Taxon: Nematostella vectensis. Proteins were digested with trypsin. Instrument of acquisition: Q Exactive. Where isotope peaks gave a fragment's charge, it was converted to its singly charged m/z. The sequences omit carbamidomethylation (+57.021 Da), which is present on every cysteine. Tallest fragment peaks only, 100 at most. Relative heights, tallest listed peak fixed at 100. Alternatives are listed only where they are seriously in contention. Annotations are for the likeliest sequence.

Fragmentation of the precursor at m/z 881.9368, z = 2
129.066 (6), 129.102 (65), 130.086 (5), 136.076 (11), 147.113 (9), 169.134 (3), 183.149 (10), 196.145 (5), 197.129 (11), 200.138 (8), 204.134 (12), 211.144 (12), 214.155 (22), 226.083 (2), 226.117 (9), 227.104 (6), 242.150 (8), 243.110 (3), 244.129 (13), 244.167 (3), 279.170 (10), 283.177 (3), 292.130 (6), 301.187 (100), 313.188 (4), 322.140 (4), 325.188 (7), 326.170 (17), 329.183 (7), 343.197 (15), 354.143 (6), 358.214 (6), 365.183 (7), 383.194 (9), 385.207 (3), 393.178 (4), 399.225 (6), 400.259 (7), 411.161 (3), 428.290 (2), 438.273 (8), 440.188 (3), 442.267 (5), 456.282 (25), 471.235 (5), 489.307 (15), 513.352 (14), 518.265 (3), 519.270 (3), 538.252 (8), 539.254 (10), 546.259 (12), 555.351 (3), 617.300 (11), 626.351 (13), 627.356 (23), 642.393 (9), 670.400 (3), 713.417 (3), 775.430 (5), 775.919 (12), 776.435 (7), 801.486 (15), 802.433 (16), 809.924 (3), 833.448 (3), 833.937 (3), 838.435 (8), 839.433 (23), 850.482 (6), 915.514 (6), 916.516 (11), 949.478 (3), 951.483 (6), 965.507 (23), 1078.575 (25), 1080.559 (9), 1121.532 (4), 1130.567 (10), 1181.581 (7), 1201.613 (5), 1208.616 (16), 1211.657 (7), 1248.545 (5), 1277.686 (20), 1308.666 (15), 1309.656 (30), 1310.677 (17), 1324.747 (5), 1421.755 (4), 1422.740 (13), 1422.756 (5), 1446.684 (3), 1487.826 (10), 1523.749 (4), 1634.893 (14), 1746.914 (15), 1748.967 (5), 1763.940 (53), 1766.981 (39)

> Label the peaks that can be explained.
y1-H2O = 129.102 | y1-NH3 = 130.086 | imm Y = 136.076 | y1 = 147.113 | y2 = 204.134 | a2 = 214.155 | b2 = 242.150 | y3-H2O = 283.177 | internal GYA = 292.130 | y3 = 301.187 | internal TGY = 322.140 | b3-H2O = 325.188 | b3-NH3 = 326.170 | b3 = 343.197 | b4-NH3 = 383.194 | internal TGYA = 393.178 | y4 = 400.259 | internal PDPEV = 538.252 | b5-NH3 = 546.259 | b6-NH3 = 617.300 | y6 = 626.351 | y8 = 838.435

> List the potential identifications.
1) QITGYAYQPDPEVPGK (confidence 99%)

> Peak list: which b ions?
b2 and b3.

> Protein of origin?
Lipocalin/cytosolic fatty-acid binding domain-containing protein (NEMVEDRAFT_v1g170611, A7SH61), residues 83 to 98.

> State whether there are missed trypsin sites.
Zero missed sites.

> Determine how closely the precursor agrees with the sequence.
The error is +1.0 ppm, given a calculated m/z of 881.9360.